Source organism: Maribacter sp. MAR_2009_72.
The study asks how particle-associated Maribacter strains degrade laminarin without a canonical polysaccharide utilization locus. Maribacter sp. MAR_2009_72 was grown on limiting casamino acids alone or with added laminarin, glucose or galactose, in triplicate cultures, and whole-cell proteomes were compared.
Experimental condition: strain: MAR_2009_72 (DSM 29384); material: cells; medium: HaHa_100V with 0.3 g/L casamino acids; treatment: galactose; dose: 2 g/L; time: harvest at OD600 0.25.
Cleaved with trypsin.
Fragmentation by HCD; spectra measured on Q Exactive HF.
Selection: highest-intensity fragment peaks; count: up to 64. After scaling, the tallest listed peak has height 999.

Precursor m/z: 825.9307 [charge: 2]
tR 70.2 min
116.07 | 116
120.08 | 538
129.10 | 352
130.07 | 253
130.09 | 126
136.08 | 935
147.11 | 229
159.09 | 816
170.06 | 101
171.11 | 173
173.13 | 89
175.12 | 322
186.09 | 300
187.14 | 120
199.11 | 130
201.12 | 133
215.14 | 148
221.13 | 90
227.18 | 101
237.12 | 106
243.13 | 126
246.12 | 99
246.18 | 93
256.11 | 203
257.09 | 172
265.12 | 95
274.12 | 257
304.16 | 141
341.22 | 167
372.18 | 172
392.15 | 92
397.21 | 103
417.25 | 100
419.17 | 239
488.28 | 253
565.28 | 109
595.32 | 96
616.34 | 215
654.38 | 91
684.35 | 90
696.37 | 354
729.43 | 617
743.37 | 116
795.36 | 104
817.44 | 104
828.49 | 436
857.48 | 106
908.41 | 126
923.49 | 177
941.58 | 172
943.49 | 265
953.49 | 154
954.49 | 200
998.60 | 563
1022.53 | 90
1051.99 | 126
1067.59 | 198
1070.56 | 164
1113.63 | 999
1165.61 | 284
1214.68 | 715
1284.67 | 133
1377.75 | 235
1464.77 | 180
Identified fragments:
| m/z | ion |
|---|---|
| 175.12 | y1 |
| 304.16 | y2 |
| 417.25 | y3 |
| 488.28 | y4 |
| 616.34 | y5 |
| 729.43 | y6 |
| 828.49 | y7 |
| 941.58 | y8 |
| 998.60 | y9 |
| 1113.63 | y10 |
| 1214.68 | y11 |
| 1377.75 | y12 |
| 1464.77 | y13 |
| 274.12 | b2 |
| 256.11 | b2-H2O |
| 419.17 | b3-H2O |
| 246.12 | a2 |
| 171.11 | int(GL) |
| 215.14 | int(IE-CO) |
| 237.12 | int(YT-CO) |
| 243.13 | int(IE) |
| 265.12 | int(YT) |
| 341.22 | int(VLQ) |
| 136.08 | immonium Y |
| 159.09 | immonium W |
Proposed sequence: WSYTN(deam)GLVLQAIER, 99%
Modifications: deamidation on N5; Monoisotopic mass: 1649.8413 Da; Explained intensity: 56%; Order taken from the database: none